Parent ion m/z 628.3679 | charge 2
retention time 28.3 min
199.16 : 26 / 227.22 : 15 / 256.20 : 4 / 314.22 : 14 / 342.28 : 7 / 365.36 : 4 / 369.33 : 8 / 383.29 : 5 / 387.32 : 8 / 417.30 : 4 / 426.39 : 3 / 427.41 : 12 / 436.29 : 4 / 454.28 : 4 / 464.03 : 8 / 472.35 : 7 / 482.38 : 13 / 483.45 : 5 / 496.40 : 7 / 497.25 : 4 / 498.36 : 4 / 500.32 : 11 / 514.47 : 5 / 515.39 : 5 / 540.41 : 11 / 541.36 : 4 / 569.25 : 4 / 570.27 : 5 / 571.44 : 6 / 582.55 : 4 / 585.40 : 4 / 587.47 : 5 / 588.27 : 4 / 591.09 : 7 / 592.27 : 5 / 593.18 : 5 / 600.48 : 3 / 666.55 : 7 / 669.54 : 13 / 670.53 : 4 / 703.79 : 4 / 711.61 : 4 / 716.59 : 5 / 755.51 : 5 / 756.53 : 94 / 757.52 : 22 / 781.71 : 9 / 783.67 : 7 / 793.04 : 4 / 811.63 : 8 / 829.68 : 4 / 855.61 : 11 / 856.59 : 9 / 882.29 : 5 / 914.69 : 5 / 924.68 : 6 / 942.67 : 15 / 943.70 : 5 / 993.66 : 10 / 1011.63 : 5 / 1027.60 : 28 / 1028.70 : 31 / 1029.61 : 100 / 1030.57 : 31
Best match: IISSVSELLER[Label:13C(6)15N(4)] (confidence 99%)
Modified residues: a heavy SILAC label on R11
Chemical formula: C48[13C]6H96N10[15N]4O19
Theoretical neutral mass: 1254.7059 Da
Precursor mass error: +12.2 ppm
Share of listed intensity explained: 63%
Bond coverage: 6 of 10
Observed mass: 1254.721 Da
What each peak is: a2 = 199.16, b2 = 227.22, y2 or b3 = 314.22, b4-H2O = 383.29, y3 = 427.41, b5-H2O = 482.38, b5-H2O M+1 = 483.45, b5 = 500.32, y9(2+) = 515.39, y4 = 540.41, y4 M+1 = 541.36, b6 = 587.47, y5 = 669.54, y5 M+1 = 670.53, b7 = 716.59, y6 = 756.53, y6 M+1 = 757.52, b8-H2O = 811.63, b8 = 829.68, y7 = 855.61, a9 = 914.69, b9 or y8 = 942.67, y9-H2O = 1011.63, y9 = 1029.61, y9 M+1 = 1030.57

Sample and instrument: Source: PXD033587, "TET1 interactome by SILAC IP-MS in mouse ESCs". Source species: Mus musculus. Sample conditions: material: embryonic stem cells; silac mix: empty vector IP (light) vs Tet1 FLAG IP (heavy). For digestion, trypsin was used. Measured on LTQ Orbitrap Velos (CID). MS2 resolution: low (0.5 m/z tolerance).